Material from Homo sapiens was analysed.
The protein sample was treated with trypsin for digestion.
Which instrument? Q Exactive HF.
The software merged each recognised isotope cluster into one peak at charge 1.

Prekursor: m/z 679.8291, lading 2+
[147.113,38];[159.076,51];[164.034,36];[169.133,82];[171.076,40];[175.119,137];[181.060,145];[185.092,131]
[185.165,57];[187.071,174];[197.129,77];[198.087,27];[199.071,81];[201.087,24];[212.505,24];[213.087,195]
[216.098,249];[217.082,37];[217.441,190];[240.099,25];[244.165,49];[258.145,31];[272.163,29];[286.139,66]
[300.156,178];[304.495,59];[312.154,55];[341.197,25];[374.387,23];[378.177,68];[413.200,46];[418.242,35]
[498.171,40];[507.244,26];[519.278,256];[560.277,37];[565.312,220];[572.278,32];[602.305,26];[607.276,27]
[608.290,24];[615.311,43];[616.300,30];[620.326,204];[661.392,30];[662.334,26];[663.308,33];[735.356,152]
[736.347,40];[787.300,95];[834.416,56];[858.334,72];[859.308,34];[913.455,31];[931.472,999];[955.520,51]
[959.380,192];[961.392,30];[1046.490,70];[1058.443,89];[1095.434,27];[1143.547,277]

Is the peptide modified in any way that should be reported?
No modification to report.

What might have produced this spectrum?
SQPDPVDTPTSSK [0.90]

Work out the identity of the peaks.
931.472 → y9
1143.547 → y11
519.278 → y5
216.098 → b2
620.326 → y6
213.087 → internal-PD
300.156 → internal-TPT
735.356 → y7
185.092 → internal-PD-CO
169.133 → internal-PV-CO
199.071 → b2-NH3
197.129 → internal-PV
1046.490 → y10
286.139 → internal-PTS
834.416 → y8
312.154 → internal-DPV
413.200 → internal-PVDT
147.113 → y1
217.082 → internal-DT
572.278 → y11++
913.455 → y9-H2O
198.087 → b2-H2O
607.276 → b6-NH3
602.305 → y6-H2O

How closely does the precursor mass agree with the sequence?
By calculation the m/z is 679.8253, which means an error of +5.5 ppm.

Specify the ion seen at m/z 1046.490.
Ion y10 is the peak at m/z 1046.490: the last 10 residues (DPVDTPTSSK), charge 1+.

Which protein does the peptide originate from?
Proliferation marker protein Ki-67 (MKI67, P46013), residues 1496 to 1508.